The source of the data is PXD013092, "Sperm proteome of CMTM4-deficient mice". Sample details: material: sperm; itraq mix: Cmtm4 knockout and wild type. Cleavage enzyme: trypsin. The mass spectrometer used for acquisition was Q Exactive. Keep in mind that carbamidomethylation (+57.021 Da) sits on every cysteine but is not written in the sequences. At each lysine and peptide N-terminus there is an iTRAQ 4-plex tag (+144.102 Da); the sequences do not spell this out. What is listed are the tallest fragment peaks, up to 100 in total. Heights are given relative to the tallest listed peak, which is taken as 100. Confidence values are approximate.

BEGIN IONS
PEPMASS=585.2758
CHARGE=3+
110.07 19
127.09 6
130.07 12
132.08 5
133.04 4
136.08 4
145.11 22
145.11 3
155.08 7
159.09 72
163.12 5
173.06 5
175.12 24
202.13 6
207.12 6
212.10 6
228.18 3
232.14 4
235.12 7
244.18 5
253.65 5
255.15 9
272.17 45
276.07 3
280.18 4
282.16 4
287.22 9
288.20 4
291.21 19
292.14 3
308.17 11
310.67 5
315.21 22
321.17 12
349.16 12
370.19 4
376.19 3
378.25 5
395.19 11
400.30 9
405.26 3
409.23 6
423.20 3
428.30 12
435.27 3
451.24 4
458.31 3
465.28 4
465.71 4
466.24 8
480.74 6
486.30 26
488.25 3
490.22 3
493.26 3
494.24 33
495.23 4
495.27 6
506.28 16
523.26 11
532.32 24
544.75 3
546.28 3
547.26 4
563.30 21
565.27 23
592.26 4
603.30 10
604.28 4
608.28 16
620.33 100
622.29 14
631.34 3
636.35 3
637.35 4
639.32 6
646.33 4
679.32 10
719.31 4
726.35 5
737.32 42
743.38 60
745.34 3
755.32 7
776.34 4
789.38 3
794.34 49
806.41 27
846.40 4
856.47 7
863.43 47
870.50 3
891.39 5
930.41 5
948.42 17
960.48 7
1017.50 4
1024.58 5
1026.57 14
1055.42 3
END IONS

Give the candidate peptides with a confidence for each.
- YGEAGDGPGWGGPHPR: very high

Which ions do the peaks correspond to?
620.33 (y6), 159.09 (W immonium), 794.34 (b7), 863.43 (y8), 272.17 (y2), 737.32 (b6), 494.24 (b3), 806.41 (y7), 175.12 (y1), 565.27 (b4), 145.11 (whole tag), 563.30 (y5), 110.07 (H immonium), 948.42 (b9), 506.28 (y4), 622.29 (b5), 349.16 (int GGPH), 308.17 (b1), 395.19 (y7-NH3++), 603.30 (y6-NH3), 255.15 (y2-NH3), 466.24 (a3), 235.12 (int PH), 155.08 (int GP), 960.48 (y9), 207.12 (int PH-CO), 409.23 (y3), 480.74 (y9++), 127.09 (int GP-CO), 212.10 (int GPG), 930.41 (b9-H2O), 310.67 (y6++), 173.06 (int GD), 253.65 (y4++), 891.39 (b8), 604.28 (b5-H2O), 846.40 (y8-NH3), 280.18 (a1), 776.34 (b7-H2O), 1017.50 (y10), 136.08 (Y immonium), 282.16 (y5++), 547.26 (b4-H2O), 719.31 (b6-H2O), 292.14 (int GPH), 789.38 (y7-NH3), 546.28 (y5-NH3)

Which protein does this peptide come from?
Valine--tRNA ligase (Vars1, Q9Z1Q9), residues 24 to 39.